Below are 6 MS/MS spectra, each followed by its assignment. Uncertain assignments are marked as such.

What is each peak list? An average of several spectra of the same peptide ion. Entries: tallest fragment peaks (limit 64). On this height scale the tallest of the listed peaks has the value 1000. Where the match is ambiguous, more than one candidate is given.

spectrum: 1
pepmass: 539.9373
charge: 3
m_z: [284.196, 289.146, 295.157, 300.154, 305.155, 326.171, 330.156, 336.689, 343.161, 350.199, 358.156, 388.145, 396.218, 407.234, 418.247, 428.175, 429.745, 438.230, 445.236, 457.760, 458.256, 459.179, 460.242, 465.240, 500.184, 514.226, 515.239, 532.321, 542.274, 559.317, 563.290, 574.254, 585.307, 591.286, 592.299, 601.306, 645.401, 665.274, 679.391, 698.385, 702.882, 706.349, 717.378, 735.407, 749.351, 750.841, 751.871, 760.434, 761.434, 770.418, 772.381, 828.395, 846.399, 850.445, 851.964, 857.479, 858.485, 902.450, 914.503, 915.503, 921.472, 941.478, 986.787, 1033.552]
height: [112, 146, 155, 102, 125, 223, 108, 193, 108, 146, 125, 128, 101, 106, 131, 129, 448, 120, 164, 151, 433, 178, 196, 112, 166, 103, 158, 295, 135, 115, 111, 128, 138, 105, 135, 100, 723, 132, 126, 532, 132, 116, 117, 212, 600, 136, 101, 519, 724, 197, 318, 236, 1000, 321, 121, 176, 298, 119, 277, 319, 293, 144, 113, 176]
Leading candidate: AVLMDLEPGTMDAVR
Posterior probability: 90%
Mods: none
What each peak is:
- 846.399: y8
- 749.351: y7
- 772.381: b7
- 828.395: y8-18
- 460.242: y4
- 574.254: y5-17
- 284.196: b3
- 591.286: y5

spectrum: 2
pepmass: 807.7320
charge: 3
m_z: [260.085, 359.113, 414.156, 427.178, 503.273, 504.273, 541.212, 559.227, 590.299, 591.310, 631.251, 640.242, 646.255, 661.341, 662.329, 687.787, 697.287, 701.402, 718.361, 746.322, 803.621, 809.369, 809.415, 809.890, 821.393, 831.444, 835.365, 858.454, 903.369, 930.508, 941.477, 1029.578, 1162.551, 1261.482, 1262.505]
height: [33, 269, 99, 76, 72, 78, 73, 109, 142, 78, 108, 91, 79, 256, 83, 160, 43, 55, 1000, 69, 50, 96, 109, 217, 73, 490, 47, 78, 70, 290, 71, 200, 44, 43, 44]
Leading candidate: DNELSSESGC(+57.02)LSIVVLGASGDLAK
Posterior probability: 90%
Mods: carbamidomethylation on C10
What each peak is:
- 718.361: y8
- 831.444: y9
- 930.508: y10
- 359.113: b3
- 661.341: y7
- 1029.578: y11
- 590.299: y6
- 559.227: b5
- 646.255: b6
- 591.310: y6 M+1
- 541.212: b5-18
- 503.273: y5
- 1262.505: b12-18 M+1
- 1261.482: b12-18
- 260.085: internal-SGD

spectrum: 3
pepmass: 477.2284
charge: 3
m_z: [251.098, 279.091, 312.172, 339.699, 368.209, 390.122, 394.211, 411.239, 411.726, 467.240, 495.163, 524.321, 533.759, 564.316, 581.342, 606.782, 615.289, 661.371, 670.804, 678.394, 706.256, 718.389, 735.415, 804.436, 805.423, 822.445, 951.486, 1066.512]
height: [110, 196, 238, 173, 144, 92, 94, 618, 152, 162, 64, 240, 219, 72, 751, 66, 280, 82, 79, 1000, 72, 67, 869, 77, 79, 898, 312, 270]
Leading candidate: AEYDESGPGIVHR
Posterior probability: 99%
Mods: none
What each peak is:
- 678.394: y6
- 822.445: y8
- 735.415: y7
- 581.342: y5
- 411.239: y3
- 951.486: y9
- 615.289: y11^2+
- 1066.512: y10
- 524.321: y4
- 312.172: y2
- 533.759: y10^2+
- 279.091: internal-YD
- 339.699: y6^2+
- 467.240: y9-18^2+
- 411.726: y8^2+
- 368.209: y7^2+
- 251.098: internal-YD-28
- 394.211: y3-17
- 661.371: y6-17
- 670.804: y12-18^2+
- 805.423: y8-17
- 804.436: y8-18
- 564.316: y5-17
- 718.389: y7-17
- 606.782: y11-17^2+
- 495.163: internal-YDES

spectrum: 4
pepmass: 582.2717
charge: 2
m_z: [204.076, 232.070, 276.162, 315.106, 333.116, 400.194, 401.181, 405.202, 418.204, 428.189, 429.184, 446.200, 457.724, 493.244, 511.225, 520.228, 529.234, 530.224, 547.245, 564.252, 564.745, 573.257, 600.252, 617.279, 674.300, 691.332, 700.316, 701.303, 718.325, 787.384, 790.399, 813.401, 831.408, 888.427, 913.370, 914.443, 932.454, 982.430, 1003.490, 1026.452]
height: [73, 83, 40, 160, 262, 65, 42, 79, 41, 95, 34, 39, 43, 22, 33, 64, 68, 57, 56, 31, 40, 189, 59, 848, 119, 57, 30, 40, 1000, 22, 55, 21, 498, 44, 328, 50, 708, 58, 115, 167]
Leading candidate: C(+57.02)ATITPDETR
Posterior probability: 99%
Mods: carbamidomethylation on C1
What each peak is:
- 718.325: y6
- 617.279: y5
- 932.454: y8
- 831.408: y7
- 333.116: b3
- 573.257: p-18^2+
- 315.106: b3-18
- 1003.490: y9
- 428.189: b4-18
- 232.070: b2
- 405.202: y3
- 204.076: a2
- 529.234: b5-18
- 520.228: y4
- 600.252: y5-17
- 547.245: b5
- 914.443: y8-18
- 457.724: y8-18^2+
- 418.204: a4
- 276.162: y2
- 701.303: y6-17
- 446.200: b4
- 700.316: y6-18
- 493.244: y9-18^2+
- 813.401: y7-18

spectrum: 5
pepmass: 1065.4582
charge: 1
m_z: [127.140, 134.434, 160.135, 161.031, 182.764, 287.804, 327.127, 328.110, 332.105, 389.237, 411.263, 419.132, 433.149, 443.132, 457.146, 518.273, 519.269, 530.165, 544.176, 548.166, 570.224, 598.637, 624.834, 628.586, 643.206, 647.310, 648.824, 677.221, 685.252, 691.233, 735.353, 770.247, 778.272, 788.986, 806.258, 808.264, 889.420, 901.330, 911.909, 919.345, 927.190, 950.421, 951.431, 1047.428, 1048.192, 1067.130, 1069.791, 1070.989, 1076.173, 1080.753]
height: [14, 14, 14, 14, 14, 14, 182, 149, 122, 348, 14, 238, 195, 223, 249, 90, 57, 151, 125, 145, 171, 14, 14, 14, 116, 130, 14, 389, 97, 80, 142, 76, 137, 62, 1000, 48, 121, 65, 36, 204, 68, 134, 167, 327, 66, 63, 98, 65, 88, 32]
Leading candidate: DTDSEEELK
Posterior probability: 99%
Mods: none
What each peak is:
- 806.258: b7
- 677.221: b6
- 389.237: y3
- 1047.428: p-18
- 419.132: b4
- 919.345: b8
- 433.149: internal-TDSE
- 530.165: b5-18
- 548.166: b5
- 778.272: a7
- 950.421: y8
- 647.310: y5
- 332.105: b3
- 518.273: y4
- 901.330: b8-18
- 519.269: y4 M+1

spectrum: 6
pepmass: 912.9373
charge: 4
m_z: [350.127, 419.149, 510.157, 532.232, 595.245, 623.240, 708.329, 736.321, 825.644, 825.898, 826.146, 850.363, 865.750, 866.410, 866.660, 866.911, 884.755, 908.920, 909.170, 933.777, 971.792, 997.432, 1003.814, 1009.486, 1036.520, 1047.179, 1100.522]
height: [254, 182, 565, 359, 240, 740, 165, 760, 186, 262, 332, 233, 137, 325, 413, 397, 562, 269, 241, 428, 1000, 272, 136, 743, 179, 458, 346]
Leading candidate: DAYC(+57.02)LLNFGDSITTDHISPAGNIHPDSAAATYLK
Posterior probability: 60%
What each peak is:
- 971.792: y28^3+
- 736.321: b6
- 1009.486: y29^3+
- 623.240: b5
- 510.157: b4
- 884.755: y26^3+
- 1047.179: y30^3+
- 933.777: y27^3+
- 866.660: y32^4+ M+1
- 866.911: y32^4+ M+2
- 1100.522: y31^3+
- 826.146: y31^4+ M+2
- 866.410: y32^4+
- 997.432: b8
- 825.898: y31^4+ M+1
- 350.127: b3
- 595.245: a5
- 850.363: b7
- 825.644: y31^4+
- 1036.520: y10
- 708.329: a6
- 865.750: y25^3+

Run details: The material is from Zea mays. These are CID spectra.